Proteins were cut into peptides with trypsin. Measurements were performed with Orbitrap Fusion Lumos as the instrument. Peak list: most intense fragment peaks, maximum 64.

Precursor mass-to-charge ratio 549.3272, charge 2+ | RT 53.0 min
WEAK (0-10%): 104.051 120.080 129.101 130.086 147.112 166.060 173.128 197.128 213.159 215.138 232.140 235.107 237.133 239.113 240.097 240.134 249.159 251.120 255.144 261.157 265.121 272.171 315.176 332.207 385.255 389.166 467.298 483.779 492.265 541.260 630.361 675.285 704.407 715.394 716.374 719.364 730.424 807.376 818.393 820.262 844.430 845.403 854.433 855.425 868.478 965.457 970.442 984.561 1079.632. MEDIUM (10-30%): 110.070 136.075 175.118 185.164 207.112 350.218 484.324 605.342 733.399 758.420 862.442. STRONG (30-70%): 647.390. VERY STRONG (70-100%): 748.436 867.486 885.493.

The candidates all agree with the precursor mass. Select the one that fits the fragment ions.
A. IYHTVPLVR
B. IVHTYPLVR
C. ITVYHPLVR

Answer: B

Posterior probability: 99%
Peak annotations: 110.070 [immonium H], 136.075 [immonium Y], 175.118 [y1], 185.164 [a2], 213.159 [b2], 237.133 [int VH], 239.113 [int HT], 332.207 [b3-H2O], 350.218 [b3], 467.298 [y4-NH3], 483.779 [y8-H2O^2], 484.324 [y4], 630.361 [y5-NH3], 647.390 [y5], 730.424 [y6-H2O], 748.436 [y6], 867.486 [y7-H2O], 885.493 [y7], 984.561 [y8]